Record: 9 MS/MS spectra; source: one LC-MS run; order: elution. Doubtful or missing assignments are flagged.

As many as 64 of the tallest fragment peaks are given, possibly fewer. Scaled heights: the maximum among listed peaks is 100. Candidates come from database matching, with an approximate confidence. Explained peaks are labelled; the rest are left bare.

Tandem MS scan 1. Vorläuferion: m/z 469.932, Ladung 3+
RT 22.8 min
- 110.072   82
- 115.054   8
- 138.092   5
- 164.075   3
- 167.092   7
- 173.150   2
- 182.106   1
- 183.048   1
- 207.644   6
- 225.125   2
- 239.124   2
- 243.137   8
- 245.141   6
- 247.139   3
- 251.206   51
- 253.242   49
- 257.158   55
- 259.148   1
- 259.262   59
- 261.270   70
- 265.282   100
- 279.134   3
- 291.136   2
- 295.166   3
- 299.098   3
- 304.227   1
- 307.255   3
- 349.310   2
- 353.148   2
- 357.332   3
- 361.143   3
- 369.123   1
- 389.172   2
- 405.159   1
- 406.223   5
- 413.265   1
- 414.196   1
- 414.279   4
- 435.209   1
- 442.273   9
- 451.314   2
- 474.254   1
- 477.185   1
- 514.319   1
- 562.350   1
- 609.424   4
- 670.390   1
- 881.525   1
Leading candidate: no peptide assigned
Precursor neutral mass: 1406.774 Da

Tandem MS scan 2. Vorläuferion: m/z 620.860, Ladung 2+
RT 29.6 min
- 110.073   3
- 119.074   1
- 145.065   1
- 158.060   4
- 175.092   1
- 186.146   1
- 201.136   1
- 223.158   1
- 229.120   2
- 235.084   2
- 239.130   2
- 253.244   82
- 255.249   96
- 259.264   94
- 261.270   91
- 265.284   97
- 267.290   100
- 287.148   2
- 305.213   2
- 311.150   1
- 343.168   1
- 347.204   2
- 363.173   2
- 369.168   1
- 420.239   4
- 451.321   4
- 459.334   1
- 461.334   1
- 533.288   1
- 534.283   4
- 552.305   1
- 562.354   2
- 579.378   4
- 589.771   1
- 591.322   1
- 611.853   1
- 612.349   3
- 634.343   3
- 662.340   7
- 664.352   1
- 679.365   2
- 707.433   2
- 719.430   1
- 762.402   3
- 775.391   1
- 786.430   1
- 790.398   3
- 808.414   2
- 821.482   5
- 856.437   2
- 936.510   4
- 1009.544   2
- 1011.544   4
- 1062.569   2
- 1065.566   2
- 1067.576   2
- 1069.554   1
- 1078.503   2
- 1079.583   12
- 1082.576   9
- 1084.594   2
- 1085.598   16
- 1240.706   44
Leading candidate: not identified
Precursor neutral mass: 1239.705 Da

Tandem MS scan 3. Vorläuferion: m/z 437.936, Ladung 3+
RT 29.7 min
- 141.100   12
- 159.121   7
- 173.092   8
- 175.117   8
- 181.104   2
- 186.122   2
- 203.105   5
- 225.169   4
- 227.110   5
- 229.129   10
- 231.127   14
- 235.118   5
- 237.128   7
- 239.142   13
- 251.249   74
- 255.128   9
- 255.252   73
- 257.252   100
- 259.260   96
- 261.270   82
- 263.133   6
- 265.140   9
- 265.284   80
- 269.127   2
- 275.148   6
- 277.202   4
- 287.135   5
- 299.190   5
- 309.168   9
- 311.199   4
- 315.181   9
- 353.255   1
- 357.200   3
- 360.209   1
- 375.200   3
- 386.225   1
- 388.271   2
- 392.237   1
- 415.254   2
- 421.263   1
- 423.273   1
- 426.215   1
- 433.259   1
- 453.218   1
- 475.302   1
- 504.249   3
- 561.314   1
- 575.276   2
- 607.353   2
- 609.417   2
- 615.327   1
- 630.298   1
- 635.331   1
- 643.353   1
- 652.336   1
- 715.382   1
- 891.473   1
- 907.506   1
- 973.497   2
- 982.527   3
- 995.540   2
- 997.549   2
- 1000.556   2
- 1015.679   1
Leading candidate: no peptide assigned
Precursor neutral mass: 1310.786 Da

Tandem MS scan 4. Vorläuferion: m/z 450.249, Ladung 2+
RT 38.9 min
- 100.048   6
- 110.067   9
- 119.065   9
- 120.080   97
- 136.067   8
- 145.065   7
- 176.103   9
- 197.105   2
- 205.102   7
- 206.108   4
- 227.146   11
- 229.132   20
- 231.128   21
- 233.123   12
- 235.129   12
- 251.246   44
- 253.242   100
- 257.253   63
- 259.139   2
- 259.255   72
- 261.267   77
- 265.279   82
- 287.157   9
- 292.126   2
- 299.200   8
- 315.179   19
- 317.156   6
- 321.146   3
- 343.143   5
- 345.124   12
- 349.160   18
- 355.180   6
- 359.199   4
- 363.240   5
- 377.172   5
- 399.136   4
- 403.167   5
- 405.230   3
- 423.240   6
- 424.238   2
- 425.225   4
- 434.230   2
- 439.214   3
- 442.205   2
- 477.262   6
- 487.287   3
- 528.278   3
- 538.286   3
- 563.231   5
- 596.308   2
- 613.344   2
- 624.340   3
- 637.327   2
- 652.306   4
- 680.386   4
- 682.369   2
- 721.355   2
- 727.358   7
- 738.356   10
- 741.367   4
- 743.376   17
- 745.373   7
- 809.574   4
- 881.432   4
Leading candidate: unknown
Precursor neutral mass: 898.483 Da

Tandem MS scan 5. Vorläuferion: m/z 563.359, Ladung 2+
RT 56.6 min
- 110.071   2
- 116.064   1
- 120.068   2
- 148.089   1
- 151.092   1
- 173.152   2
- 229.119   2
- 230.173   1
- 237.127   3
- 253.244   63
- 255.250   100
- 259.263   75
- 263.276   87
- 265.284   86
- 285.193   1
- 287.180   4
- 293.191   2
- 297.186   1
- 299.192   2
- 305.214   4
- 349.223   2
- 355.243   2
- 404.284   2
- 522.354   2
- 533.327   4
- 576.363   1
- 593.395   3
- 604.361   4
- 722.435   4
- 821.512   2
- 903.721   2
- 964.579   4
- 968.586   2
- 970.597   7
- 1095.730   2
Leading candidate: unassigned
Precursor neutral mass: 1124.703 Da

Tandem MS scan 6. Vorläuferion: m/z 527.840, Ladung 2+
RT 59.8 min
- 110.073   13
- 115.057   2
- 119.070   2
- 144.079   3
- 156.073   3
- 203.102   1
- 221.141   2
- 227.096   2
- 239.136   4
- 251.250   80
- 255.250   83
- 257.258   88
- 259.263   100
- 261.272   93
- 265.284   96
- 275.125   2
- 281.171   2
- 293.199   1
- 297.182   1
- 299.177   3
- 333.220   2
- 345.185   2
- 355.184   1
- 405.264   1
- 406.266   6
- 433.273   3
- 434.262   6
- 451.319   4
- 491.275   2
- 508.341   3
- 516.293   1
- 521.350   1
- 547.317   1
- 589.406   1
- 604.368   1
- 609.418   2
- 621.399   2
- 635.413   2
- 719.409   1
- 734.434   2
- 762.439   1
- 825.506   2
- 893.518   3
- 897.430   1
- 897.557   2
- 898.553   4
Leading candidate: unidentified
Precursor neutral mass: 1053.665 Da

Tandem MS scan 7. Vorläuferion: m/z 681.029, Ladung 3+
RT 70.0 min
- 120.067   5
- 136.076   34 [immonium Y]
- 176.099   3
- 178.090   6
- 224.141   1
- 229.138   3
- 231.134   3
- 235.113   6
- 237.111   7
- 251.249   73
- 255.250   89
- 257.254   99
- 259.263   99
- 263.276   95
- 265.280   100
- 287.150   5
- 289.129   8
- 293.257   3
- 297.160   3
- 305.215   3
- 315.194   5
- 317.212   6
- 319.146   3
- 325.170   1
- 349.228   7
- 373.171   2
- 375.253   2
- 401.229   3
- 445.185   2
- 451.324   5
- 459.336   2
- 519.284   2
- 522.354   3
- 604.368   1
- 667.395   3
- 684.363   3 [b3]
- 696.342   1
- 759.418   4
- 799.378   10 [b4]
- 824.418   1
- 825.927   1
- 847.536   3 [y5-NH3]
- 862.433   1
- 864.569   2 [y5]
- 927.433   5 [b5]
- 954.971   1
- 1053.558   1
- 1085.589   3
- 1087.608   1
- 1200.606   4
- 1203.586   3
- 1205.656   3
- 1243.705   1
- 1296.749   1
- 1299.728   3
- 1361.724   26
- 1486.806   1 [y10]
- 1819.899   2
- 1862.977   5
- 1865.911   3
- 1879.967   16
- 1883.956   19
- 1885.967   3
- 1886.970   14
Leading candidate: [TMTpro]-SYEDQSYSGLK[TMTpro]R (45%)
Precursor neutral mass: 2040.065 Da

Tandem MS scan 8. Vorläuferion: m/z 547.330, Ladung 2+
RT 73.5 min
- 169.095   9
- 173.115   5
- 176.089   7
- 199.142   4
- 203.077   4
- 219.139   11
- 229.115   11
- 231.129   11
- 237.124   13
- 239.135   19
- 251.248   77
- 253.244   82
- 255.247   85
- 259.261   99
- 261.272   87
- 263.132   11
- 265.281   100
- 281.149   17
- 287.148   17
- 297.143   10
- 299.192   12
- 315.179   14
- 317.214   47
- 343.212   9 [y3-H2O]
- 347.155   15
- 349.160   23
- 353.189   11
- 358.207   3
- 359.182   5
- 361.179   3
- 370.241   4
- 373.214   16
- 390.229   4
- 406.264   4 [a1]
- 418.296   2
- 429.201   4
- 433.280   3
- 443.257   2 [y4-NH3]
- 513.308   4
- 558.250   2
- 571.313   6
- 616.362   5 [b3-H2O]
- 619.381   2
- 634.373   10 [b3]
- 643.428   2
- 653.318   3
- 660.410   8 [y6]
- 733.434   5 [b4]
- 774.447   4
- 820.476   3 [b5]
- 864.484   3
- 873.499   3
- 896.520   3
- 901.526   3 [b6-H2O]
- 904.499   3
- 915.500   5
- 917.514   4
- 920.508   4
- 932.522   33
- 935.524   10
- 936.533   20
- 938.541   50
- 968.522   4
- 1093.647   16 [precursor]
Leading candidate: [TMTpro]-ELSVSVR (50%)
Precursor neutral mass: 1092.645 Da

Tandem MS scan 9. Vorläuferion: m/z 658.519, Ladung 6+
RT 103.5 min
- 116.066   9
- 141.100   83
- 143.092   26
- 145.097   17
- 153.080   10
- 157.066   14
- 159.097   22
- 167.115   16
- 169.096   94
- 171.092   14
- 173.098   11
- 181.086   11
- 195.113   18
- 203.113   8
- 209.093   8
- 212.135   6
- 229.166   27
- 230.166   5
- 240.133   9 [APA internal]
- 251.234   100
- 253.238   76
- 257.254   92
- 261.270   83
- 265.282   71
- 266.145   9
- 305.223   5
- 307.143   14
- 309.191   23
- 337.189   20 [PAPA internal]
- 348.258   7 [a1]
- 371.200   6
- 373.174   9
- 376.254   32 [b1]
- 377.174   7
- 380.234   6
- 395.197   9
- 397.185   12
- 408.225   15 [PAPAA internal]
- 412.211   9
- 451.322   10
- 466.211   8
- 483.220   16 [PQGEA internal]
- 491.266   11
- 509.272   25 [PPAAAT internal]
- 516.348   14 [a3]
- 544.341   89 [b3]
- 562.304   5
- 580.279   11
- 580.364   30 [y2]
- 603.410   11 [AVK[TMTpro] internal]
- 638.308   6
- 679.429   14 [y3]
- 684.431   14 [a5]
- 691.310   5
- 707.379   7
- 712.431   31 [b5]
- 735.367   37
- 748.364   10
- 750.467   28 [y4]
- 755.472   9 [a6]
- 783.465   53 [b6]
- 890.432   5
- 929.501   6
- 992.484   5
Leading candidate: [TMTpro]-APAPAAPPAAATPEPQGEAPPAAATASSEQSVAVK[TMTpro]E (60%)
Precursor neutral mass: 3945.070 Da

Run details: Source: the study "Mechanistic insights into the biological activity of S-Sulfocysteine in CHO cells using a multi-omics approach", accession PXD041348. organism=Cricetulus griseus. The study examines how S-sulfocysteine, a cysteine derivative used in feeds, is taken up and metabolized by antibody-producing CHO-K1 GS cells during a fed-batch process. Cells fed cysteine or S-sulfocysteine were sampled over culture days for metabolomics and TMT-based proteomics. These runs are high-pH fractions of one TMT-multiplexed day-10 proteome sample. Conditions of this sample: run type: fraction series; strain: CHO-K1 GS; material: cells; extract: tryptic peptides, high pH reversed-phase fraction; fraction: fraction 2. Digestion enzyme: trypsin. Run on timsTOF Pro.